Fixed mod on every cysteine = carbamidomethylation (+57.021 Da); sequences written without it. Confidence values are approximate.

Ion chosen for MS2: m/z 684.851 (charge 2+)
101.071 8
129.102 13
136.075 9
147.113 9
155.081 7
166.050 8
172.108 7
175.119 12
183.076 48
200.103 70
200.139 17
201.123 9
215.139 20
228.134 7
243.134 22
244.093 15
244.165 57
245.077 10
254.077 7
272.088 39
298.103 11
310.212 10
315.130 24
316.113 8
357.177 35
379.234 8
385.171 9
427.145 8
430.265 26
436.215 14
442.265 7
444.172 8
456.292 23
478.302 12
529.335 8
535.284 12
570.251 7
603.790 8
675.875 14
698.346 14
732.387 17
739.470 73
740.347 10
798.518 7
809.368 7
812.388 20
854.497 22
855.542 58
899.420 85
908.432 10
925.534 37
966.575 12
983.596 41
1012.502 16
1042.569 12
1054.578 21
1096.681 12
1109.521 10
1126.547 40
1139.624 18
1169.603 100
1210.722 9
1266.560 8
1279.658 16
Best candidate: AQDEADPLVSVPK
Chance of being right: 99%
Mods: none; Elemental formula: C59H97N15O22; Calculated monoisotopic mass: 1367.6933 Da; Share of listed intensity explained: 46%; Backbone bonds with an ion: 9 of 12; Protein match: Protein HGV2 (LOC104221802, A0A1U7WAI4); Protein positions: 117-129; Order not fixed by the main ion series: A1-Q2, P7-L8, S10-V11
What each peak is: 101.071 is immonium Q, 129.102 is y1-H2O, 147.113 is y1, 172.108 is a2, 183.076 is b2-NH3, 200.103 is b2, 244.093 is int QD, 244.165 is y2, 245.077 is int DE, 298.103 is b3-NH3, 310.212 is int PLV, 315.130 is b3, 316.113 is int DEA, 427.145 is b4-NH3, 430.265 is y4, 444.172 is b4, 529.335 is y5, 739.470 is y7, 854.497 is y8, 925.534 is y9, 1054.578 is y10, 1169.603 is y11, 1279.658 is y12-H2O

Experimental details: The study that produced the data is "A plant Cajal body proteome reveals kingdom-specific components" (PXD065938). The sample was obtained from Nicotiana benthamiana. Experimental condition: material: leaf nuclear fractions and isolated Cajal bodies; extract: fluorescence-activated sorted nuclei and particles, crosslink reversed; method: label-free, Orbitrap Exploris 480, top20 HCD; pooled peak list. Digested with trypsin. Fragment peaks have been charge-reduced to 1+ wherever their charge could be determined.